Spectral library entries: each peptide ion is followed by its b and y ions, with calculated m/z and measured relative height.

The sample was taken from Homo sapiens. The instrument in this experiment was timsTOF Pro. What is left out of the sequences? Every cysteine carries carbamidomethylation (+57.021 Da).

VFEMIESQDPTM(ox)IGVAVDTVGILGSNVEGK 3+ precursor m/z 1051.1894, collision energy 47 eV
376.187 = 38 (b3)
507.227 = 66 (b4)
620.311 = 61 (b5)
690.342 = 54 (y7)
803.426 = 54 (y8)
836.386 = 34 (b7)
916.510 = 62 (y9)
973.531 = 27 (y10)
1079.471 = 100 (b9)
1173.647 = 25 (y12)
1288.674 = 60 (y13)

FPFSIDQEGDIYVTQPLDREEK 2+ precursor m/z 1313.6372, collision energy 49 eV
479.229 = 48 (b4)
592.313 = 76 (b5)
676.326 = 78 (y5)
707.340 = 100 (b6)
886.463 = 63 (y7)
1136.490 = 45 (b10)

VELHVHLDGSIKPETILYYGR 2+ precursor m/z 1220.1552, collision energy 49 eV
395.204 = 67 (y3)
479.261 = 98 (b4)
558.267 = 78 (y4)
578.330 = 100 (b5)
943.500 = 80 (b8)
1111.578 = 75 (y9)

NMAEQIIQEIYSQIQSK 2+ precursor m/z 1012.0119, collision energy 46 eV
234.145 = 22 (y2)
246.091 = 51 (b2)
317.128 = 23 (b3)
362.203 = 30 (y3)
446.170 = 78 (b4)
475.287 = 29 (y4)
574.229 = 35 (b5)
603.346 = 29 (y5)
687.313 = 100 (b6)
690.378 = 79 (y6)
800.397 = 46 (b7)
853.441 = 44 (y7)
928.456 = 22 (b8)
966.525 = 35 (y8)
1057.498 = 43 (b9)
1095.568 = 41 (y9)
1170.582 = 18 (b10)
1223.627 = 10 (y10)
1336.711 = 30 (y11)
1420.678 = 8 (b12)

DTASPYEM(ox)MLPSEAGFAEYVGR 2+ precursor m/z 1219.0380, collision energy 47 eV
232.140 = 66 (y2)
375.151 = 70 (b4)
494.272 = 72 (y4)
623.315 = 17 (y5)
635.267 = 16 (b6)
694.352 = 100 (y6)
764.310 = 16 (b7)
841.420 = 44 (y7)
898.442 = 50 (y8)
969.479 = 48 (y9)
1042.386 = 79 (b9)
1155.470 = 62 (b10)
1185.553 = 91 (y11)
1282.606 = 40 (y12)

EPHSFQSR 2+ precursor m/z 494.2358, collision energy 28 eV
262.151 = 100 (y2)
364.162 = 65 (b3)
390.210 = 27 (y3)
537.278 = 83 (y4)
624.310 = 50 (y5)
726.321 = 50 (b6)
761.369 = 32 (y6)

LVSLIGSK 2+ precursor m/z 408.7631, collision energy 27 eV
234.145 = 19 (y2)
291.166 = 68 (y3)
404.250 = 53 (y4)
517.334 = 42 (y5)
604.366 = 100 (y6)
703.435 = 57 (y7)

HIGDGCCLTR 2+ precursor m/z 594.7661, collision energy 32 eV
251.150 = 33 (b2)
389.251 = 38 (y3)
423.199 = 25 (b4)
766.333 = 47 (y6)
800.281 = 29 (b7)
881.360 = 31 (y7)
913.365 = 12 (b8)
938.382 = 100 (y8)
1051.466 = 25 (y9)

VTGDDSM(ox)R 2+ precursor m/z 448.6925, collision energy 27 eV
322.154 = 100 (y2)
524.213 = 42 (y4)
639.240 = 64 (y5)
696.262 = 85 (y6)
797.309 = 85 (y7)

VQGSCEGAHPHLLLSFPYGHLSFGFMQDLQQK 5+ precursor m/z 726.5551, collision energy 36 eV
275.171 = 70 (y2)
403.230 = 48 (y3)
580.749 = 76 (b11++)
631.341 = 68 (y5)
637.291 = 85 (b12++)
661.261 = 100 (b6)
693.833 = 73 (b13++)
759.400 = 75 (y6)
867.425 = 73 (b16++)
890.440 = 73 (y7)
899.933 = 59 (y15++)
926.378 = 51 (b9)
1094.530 = 87 (y9)
1178.593 = 79 (y20++)
1296.626 = 47 (b24++)
1386.658 = 75 (b13)